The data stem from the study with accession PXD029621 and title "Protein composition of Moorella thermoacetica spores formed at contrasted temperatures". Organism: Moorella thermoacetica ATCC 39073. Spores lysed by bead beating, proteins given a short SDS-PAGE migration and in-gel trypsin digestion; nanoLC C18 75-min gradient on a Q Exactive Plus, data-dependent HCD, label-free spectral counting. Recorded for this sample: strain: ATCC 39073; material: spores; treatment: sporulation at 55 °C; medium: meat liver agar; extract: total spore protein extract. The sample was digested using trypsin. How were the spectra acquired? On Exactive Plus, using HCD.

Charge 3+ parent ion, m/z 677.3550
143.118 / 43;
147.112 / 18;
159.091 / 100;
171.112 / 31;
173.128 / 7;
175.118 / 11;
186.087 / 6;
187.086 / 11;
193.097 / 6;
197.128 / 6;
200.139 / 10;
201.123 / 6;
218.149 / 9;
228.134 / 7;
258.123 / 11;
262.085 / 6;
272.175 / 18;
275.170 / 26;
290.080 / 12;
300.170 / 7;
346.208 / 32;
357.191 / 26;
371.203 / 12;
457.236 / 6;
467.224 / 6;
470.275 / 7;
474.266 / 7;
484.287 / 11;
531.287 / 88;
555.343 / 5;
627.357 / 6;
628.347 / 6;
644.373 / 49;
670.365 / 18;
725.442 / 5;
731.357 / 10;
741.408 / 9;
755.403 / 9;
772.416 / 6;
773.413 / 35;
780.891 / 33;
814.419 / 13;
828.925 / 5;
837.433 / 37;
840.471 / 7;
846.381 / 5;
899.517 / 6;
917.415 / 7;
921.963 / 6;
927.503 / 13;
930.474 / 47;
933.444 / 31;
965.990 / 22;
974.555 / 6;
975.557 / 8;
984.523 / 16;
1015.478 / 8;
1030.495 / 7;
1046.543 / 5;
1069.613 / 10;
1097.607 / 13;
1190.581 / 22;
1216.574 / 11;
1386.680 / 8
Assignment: VAWIVRDGSLC[Carbamidomethyl]ELGQAGAK
P(correct): 98%
Alternatives: none in contention
Elemental formula: C88H144N26O27S | Calculated mass: 2029.0415 Da | Error: +0.8 ppm | Bond coverage: 17 of 18 | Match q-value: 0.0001 | Source protein: NADP(+)-dependent formate dehydrogenase subunit beta (fdhB, P77907) | Protein's organism: Moorella thermoacetica | Observed mass: 2029.043 Da | Residues whose order the peaks leave open: G8-S9
Fragment annotation: immonium W at 159.091; y6+ at 531.287; y7+ at 644.373; y17++ at 930.474; a2+ at 143.118; y16++ at 837.433; y8+ at 773.413; y15++ at 780.891; y4+ at 346.208; y9+ at 933.444; b2+ at 171.112; b3+ at 357.191; y3+ at 275.170; y12+ at 1190.581; y18++ at 965.990; internal-WI-CO at 272.175; y1+ at 147.112; b9+ at 984.523; b10+ at 1097.607; internal-C[Carbamidomethyl]E at 290.080; internal-VRD at 371.203; internal-AW at 258.123; internal-IVRD at 484.287; a10+ at 1069.613; y2-H2O+ at 200.139; y14++ at 731.357; y2+ at 218.149; y8-H2O+ at 755.403; b12+ at 1386.680; y5+ at 474.266; b4+ at 470.275; internal-WI at 300.170; b7+ at 840.471; y2-NH3+ at 201.123; y17-NH3++ at 921.963; internal-GQ at 186.087; y5-NH3+ at 457.236; internal-C[Carbamidomethyl]E-CO at 262.085; y9++ at 467.224; b6+ at 725.442; internal-WIVR at 555.343; y16-NH3++ at 828.925